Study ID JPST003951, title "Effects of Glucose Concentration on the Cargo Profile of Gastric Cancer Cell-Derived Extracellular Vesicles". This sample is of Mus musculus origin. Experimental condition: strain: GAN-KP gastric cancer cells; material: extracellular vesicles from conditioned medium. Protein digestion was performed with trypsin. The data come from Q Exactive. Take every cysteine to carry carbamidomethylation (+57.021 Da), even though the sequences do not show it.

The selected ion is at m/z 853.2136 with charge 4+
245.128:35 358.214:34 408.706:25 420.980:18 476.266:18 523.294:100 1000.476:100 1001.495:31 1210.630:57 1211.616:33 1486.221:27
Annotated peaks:
  476.27 y4
  408.71 y7++ +PQD
  1000.48 y9 +PS
  1210.63 y11 +PL
Plausible peptides:
1. SIFGDALLIDPLDKYPLSAGIPLPSPQDLMGR - 60%
Observed mass: 3408.825 Da